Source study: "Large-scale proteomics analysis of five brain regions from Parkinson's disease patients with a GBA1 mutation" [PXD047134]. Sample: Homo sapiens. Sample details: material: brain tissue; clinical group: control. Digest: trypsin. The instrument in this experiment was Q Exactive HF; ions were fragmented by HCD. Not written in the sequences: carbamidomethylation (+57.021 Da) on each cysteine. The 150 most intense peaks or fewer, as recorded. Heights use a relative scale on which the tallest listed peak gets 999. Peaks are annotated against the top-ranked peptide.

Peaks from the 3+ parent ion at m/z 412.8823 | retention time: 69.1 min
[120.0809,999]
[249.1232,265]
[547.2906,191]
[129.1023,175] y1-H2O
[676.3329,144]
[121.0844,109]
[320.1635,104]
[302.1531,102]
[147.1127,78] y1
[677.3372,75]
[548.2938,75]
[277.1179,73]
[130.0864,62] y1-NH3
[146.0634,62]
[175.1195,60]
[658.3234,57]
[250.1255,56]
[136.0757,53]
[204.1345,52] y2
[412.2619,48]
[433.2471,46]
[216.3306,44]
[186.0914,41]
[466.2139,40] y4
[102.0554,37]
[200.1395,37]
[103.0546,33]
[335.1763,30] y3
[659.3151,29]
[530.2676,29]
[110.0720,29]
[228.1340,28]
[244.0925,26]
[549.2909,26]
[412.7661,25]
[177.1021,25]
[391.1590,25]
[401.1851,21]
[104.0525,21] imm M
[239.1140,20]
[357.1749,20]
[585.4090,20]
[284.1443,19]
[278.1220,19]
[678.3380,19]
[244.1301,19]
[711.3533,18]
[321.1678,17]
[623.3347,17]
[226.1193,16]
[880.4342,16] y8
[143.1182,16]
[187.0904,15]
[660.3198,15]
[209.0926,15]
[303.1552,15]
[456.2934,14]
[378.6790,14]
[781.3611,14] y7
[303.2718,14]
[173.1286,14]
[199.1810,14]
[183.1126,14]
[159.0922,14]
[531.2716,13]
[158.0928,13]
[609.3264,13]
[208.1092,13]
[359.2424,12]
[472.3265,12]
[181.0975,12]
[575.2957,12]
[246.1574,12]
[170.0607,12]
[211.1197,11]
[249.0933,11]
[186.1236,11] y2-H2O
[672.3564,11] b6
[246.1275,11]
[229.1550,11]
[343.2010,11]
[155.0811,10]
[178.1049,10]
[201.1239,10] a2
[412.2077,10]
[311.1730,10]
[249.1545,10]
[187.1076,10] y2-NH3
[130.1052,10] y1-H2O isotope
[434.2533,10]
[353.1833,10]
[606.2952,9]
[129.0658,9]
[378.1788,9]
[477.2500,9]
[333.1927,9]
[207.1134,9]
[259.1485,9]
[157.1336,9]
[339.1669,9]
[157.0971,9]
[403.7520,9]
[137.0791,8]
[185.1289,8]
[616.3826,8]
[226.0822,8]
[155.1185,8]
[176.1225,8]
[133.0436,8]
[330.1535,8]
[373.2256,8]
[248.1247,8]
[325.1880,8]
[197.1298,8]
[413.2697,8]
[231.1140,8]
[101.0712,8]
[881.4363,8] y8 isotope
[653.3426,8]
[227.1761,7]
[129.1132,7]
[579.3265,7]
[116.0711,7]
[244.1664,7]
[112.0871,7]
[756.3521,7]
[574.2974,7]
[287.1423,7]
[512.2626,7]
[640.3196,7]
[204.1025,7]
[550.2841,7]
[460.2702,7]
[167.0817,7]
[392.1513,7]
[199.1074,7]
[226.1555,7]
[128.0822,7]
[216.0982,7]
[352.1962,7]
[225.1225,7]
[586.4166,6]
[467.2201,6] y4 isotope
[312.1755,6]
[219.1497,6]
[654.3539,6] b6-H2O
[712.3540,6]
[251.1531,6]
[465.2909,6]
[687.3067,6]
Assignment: IDKVDTVMMGK
Probability: 90%
Formula: C52H93N13O17S2
Calculated mass: 1235.6254 Da
Share of listed intensity explained: 12%
Bonds covered: 7 of 10
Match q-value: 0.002
Protein: Nesprin-1 (SYNE1, Q8NF91)
Species: Homo sapiens